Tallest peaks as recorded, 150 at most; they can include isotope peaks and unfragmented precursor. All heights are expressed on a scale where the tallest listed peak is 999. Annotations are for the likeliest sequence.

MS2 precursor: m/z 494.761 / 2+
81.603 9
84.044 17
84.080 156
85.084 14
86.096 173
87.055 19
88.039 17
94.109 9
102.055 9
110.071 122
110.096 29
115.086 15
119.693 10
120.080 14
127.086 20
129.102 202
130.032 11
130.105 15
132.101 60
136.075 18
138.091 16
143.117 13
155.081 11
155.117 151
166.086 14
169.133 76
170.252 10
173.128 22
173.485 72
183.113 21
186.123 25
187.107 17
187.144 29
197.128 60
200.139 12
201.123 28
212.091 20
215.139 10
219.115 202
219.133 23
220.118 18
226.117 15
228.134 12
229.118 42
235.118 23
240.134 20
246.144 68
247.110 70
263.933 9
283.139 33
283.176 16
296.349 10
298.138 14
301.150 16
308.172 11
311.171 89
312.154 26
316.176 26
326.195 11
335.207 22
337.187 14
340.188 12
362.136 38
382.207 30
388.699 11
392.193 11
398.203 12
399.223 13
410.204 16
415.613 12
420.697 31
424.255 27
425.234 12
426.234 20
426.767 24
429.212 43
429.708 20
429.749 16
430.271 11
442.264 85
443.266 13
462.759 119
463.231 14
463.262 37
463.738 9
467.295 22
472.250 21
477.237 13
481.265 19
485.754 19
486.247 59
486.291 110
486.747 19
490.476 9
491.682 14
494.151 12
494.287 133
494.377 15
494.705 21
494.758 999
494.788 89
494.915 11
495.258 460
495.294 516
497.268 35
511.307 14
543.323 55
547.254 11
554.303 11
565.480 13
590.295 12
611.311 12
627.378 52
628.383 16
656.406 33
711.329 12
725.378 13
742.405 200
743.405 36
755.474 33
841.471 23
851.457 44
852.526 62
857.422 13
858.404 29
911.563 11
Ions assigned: 132.101 -> y1, 246.144 -> y2, 442.264 -> y4, 627.378 -> y6, 742.405 -> y7, 841.471 -> y8, 247.110 -> b2, 362.136 -> b3, 547.254 -> b5, 857.422 -> b8, 429.212 -> b8²⁺, 228.134 -> y2-H2O, 229.118 -> y2-NH3, 424.255 -> y4-H2O, 425.234 -> y4-NH3, 725.378 -> y7-NH3, 183.113 -> b2-CH4SO, 298.138 -> b3-CH4SO, 420.697 -> b8-NH3²⁺, 219.115 -> a2, 462.759 -> parent-CH4SO²⁺, 485.754 -> parent-H2O²⁺, 486.247 -> parent-NH3²⁺, 494.758 -> parent²⁺, 283.176 -> internal GKP, 301.150 -> internal DGK, 311.171 -> internal PVN, 398.203 -> internal DGKP, 84.080 -> imm K-NH3, 86.096 -> imm L/I, 87.055 -> imm N, 88.039 -> imm D, 85.084 -> imm K-NH3 M+1, 220.118 -> a2 M+1, 443.266 -> y4 M+1, 463.262 -> parent-CH4SO²⁺ M+1, 486.747 -> parent-NH3²⁺ M+1, 495.258 -> parent²⁺ M+1, 628.383 -> y6 M+1, 743.405 -> y7 M+1
Leading candidate: M[Oxidation]VDGKPVNL
Est. probability: 0.99
PTMs: oxidation on M1
Calculated monoisotopic mass: 987.5059 Da
Backbone bonds with an ion: 6 of 8
Neutral mass: 987.507 Da

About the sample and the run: Source organism: Homo sapiens. Experimental condition: run type: fraction series; strain: SK-N-MC expressing HLA-A*02:01; material: cells; health: Ewing sarcoma; treatment: interferon gamma; dose: 100 IU/mL; time: 24 h; extract: HLA class I peptides (bb7.2 immunoprecipitation); fraction: 5. Digestion: none; peptides measured without protease treatment. The fragmentation method was HCD, and the measurements were made on Orbitrap Fusion.